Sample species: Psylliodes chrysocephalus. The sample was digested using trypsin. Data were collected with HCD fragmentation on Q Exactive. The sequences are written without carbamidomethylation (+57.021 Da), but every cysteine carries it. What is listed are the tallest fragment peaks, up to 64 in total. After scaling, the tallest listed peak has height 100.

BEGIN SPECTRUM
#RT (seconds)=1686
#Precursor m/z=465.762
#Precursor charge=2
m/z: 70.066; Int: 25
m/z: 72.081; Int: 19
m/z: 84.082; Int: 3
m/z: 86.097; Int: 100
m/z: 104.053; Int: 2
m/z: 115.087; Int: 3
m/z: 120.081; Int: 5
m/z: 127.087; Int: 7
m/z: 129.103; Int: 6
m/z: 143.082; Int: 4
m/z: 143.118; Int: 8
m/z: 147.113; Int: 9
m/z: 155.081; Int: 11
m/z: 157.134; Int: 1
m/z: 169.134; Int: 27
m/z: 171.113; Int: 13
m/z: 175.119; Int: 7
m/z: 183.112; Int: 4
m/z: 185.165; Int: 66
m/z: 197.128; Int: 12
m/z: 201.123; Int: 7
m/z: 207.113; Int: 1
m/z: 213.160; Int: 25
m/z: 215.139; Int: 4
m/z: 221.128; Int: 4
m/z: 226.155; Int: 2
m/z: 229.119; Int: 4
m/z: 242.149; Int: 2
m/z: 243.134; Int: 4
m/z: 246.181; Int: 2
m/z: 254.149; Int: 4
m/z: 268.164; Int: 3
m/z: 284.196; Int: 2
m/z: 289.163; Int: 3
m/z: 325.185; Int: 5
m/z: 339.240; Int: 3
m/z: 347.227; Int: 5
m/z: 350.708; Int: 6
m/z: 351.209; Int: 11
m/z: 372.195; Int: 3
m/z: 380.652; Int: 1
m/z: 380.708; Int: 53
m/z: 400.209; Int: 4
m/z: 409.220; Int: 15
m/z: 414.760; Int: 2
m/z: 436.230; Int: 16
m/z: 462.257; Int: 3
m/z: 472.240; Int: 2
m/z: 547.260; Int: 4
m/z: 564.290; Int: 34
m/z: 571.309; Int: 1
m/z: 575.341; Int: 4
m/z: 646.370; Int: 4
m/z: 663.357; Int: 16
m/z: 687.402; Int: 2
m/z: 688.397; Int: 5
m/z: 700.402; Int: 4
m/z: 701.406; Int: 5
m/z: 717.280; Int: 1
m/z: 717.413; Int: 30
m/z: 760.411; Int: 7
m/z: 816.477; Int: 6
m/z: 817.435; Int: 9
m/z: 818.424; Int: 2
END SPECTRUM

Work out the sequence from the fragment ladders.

A neutral mass of 929.509 Da follows from the precursor at m/z 465.762 with charge 2+.

Take water plus a proton (19.018) as the start and read the y series from the C-terminus:
y1 175.119: +156.101 = R
y2 289.163: +114.044 = N
y3 436.230: +147.067 = F
y4 564.290: +128.060 = Q
y5 663.357: +99.067 = V
y6 760.411: +97.054 = P
y7 817.435: +57.024 = G
From the last y ion to the intact peptide (MH+): 113.08 = L/I

b ions: N-terminus first, starting mass one proton (1.007):
b2 171.113: +170.106 = a gap that could be A + V, or G + L/I
b3 268.164: +97.051 = P

Result: LGPVQFNR, 929.508 Da (calculated). Telling L from I takes more than these masses.

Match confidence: secure
Marked peaks: 86.097: imm(L/I) | 380.708: y6^2+ | 564.290: y4 | 169.134: int PV-CO | 70.066: imm(P) | 72.081: imm(V) | 663.357: y5 | 436.230: y3 | 409.220: y7^2+ | 171.113: b2 | 197.128: int PV | 155.081: int GP | 817.435: y7 | 143.118: a2 | 175.119: y1 | 760.411: y6 | 127.087: int GP-CO | 325.185: int PVQ | 120.081: imm(F) | 254.149: int GPV | 547.260: y4-NH3 | 268.164: b3 | 289.163: y2 | 372.195: y6-NH3^2+
Likely interfering peptide: IVAALDTVK (2+, m/z 465.29): 147.113: y1 | 213.160: b2 | 246.181: y2 | 284.196: b3 | 347.227: y3 | 462.257: y4 | 575.341: y5 | 717.413: y7 | 816.477: y8